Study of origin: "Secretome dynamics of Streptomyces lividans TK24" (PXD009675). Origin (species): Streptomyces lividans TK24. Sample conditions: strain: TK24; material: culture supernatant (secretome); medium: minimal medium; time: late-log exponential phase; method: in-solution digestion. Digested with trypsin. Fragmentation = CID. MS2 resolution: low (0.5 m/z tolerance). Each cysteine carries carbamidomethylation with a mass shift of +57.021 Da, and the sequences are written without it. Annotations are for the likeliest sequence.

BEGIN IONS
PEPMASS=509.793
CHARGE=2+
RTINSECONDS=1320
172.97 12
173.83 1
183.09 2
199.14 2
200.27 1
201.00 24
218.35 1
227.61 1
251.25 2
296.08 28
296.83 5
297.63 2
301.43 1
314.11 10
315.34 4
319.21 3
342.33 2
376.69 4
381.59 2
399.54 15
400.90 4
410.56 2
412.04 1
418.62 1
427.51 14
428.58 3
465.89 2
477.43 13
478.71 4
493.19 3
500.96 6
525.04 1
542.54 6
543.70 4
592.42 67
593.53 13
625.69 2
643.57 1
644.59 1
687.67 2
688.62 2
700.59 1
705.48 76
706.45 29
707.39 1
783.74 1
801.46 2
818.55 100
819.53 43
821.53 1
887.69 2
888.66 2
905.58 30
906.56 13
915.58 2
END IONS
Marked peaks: 172.97 = a(2), 201.00 = b(2), 296.83 = y(6)(2+), 314.11 = b(3), 319.21 = y(3), 399.54 = a(4), 400.90 = y(8)-H2O(2+), 427.51 = b(4), 428.58 = b(4) M+1, 477.43 = y(5), 500.96 = prec-H2O(2+), 542.54 = b(5), 592.42 = y(6), 593.53 = y(6) M+1, 705.48 = y(7), 706.45 = y(7) M+1, 818.55 = y(8), 819.53 = y(8) M+1, 887.69 = y(9)-H2O, 905.58 = y(9), 906.56 = y(9) M+1
Peptide call: ISLIDTGTAK 0.99
Mods: none | Elemental formula: C44H79N11O16 | Calculated monoisotopic mass: 1017.5706 Da | Share of listed intensity explained: 84% | Cleavages seen: 6 of 9 | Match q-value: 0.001 | Protein match: Secreted protein (SLIV_35580, A0ABN4E4M7) | Location: 281-290 | Measured neutral mass: 1017.571 Da